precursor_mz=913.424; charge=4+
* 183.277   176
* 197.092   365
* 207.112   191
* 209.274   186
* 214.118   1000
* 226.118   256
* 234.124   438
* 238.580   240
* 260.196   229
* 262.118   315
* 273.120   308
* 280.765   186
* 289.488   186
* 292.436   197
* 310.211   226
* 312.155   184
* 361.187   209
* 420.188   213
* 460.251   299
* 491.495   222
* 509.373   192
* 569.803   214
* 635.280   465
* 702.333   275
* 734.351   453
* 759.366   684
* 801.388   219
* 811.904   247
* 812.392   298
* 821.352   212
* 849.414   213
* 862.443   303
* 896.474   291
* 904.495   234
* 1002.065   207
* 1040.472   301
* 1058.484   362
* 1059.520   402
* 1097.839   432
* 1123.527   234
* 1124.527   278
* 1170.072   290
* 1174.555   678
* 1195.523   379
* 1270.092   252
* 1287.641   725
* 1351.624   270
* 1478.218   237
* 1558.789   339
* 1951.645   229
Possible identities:
* VNFSGQFFDAHSYGVDKETGIIDM(+15.99)NKVEEMAR | 90%
Chemical formula: C159H240N42O53S2 | Theoretical neutral mass: 3649.6817 Da | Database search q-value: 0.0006 | Organism: Chlorobaculum tepidum | Observed mass: 3649.667 Da
Peak labels: b2-NH3+ = 197.09; b2+ = 214.12; SGQ internal = 273.12; b3+ = 361.19; FSGQ internal = 420.19; y5+ = 635.28; y6+ = 734.35; y14++ = 811.90; y7+ = 862.44; y9-CH4SO+ = 1059.52; y9+ = 1123.53; y9+ M+1 = 1124.53; y10-CH4SO+ = 1174.56; y11-CH4SO+ = 1287.64; y11+ = 1351.62; y14-CH4SO+ = 1558.79

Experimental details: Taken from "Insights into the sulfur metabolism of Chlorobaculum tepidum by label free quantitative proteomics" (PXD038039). Taxon: Chlorobaculum tepidum TLS. Lysis in S-TRAP buffer, TCEP/IAA, S-TRAP digestion, C18 desalting; nanoLC (C18, 45 min gradient for globules, 180 min for cells) on Orbitrap Fusion Lumos, DDA, HCD. Experimental condition: material: whole cell lysate; time: 20 hours post incubation. Digestion was done with trypsin. Precursors were fragmented using HCD.